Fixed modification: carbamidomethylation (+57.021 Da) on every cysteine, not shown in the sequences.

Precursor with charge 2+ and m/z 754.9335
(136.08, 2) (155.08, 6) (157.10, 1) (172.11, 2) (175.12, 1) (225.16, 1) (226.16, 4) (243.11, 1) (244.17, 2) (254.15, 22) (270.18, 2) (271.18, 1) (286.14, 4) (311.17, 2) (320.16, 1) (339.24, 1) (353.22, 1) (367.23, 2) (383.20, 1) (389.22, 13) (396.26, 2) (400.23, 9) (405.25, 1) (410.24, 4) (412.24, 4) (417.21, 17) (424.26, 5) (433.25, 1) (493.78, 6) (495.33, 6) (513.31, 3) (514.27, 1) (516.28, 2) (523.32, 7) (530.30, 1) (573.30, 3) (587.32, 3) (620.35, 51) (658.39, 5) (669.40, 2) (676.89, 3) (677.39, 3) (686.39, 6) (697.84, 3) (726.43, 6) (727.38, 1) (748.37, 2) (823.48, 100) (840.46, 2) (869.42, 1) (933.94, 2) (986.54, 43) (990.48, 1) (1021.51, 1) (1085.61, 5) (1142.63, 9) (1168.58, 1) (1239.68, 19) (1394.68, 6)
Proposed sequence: VGLPGVYPGGVLPGAR (0.99)
Mass error: +0.9 ppm
Backbone bonds with an ion: 11 of 15
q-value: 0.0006
Observed mass: 1507.852 Da
Matched peaks: 136.08 (immonium Y); 155.08 (int(PG)); 157.10 (b2); 175.12 (y1); 254.15 (int(PGV)); 270.18 (b3); 311.17 (int(PGGV)); 320.16 (int(GVY)); 339.24 (a4); 367.23 (b4); 383.20 (y4-NH3); 396.26 (a5); 400.23 (y4); 412.24 (y9^2); 417.21 (int(PGVY)); 424.26 (b5); 493.78 (y10^2); 495.33 (a6); 513.31 (y5); 514.27 (int(PGVYP)); 523.32 (b6); 620.35 (y13^2); 658.39 (a7); 669.40 (y7); 676.89 (y14^2); 677.39 (y14^2+i); 686.39 (b7); 726.43 (y8); 823.48 (y9); 840.46 (b9); 986.54 (y10); 1085.61 (y11); 1142.63 (y12); 1239.68 (y13)

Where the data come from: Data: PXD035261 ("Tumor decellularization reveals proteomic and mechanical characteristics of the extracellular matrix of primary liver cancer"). The sample material stems from Homo sapiens. The peptides come from proteins digested with trypsin. The spectra come from Orbitrap Fusion Lumos, and fragmentation was by HCD.